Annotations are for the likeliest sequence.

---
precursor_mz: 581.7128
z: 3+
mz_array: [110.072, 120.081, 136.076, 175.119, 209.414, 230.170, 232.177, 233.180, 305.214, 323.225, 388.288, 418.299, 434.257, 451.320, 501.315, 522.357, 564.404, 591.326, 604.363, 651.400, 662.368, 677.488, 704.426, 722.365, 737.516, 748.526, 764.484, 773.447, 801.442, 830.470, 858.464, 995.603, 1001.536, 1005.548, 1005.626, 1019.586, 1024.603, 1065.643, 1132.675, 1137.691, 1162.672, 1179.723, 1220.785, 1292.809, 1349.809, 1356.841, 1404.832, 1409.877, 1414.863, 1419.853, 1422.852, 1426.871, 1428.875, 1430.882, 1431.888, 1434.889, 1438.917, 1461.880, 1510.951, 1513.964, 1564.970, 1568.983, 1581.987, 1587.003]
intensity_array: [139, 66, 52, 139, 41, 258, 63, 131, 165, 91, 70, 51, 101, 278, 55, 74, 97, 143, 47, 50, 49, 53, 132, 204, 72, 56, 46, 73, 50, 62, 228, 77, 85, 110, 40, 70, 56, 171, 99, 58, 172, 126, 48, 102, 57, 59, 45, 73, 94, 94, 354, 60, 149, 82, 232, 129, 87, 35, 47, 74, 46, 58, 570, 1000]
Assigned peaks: 451.320 y1, 305.214 intact tag, 1179.723 b5, 1292.809 b6, 434.257 b1, 564.404 y2, 995.603 b3, 748.526 y4, 677.488 y3
Plausible peptides:
1. [TMTpro]-EK[TMTpro]EALIK[TMTpro]	tentative, 45%
2. [TMTpro]-EK[TMTpro]EALLK[TMTpro]	tentative, 45%

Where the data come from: Origin (species): Python bivittatus. Conditions of this sample: material: heart ventricle tissue; mixed: pooled feeding timepoints (TMT multiplex). Cleavage enzyme: trypsin. Data acquired on Q Exactive HF-X. Fragment peaks have been charge-reduced to 1+ wherever their charge could be determined.